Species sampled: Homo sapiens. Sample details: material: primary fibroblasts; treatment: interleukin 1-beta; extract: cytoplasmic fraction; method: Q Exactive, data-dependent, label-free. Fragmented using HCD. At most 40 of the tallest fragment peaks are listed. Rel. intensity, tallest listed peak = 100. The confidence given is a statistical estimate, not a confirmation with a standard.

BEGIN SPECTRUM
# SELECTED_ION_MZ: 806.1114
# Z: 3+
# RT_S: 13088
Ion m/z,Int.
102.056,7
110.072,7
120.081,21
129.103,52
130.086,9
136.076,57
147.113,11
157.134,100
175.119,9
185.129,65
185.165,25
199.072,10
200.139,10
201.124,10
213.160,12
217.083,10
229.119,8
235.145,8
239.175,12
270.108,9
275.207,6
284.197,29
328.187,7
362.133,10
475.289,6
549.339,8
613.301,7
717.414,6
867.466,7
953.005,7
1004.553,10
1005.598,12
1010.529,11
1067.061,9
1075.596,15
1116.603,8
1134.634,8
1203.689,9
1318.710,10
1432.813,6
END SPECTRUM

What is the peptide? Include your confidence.
AIVLDTASDVLDKASSLIEEAKK 0.99

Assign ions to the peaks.
157.134,a2
185.129,b2
129.103,y1-H2O
284.197,b3
185.165,IV-CO internal
1075.596,y10
213.160,IV internal
1010.529,y19++
147.113,y1
217.083,DT internal
200.139,KA internal
201.124,SL internal
1318.710,y12
1004.553,y9
199.072,DT-H2O internal
1203.689,y11
1067.061,y20++
130.086,y1-NH3
1116.603,y21++
229.119,LD internal
102.056,imm. E
953.005,y18++
328.187,VLD internal
717.414,y6
275.207,y2
475.289,y4

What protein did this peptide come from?
Talin-1 (TLN1, Q9Y490), residues 1149 to 1171.

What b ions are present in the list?
b2 and b3.

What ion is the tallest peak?
The ion at m/z 157.134 is a2, corresponding to the first 2 residues (AI), charge 1+, minus CO.

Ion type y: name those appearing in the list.
y1, y2, y4, y6, y9, y10, y11, y12, y18, y19, y20 and y21.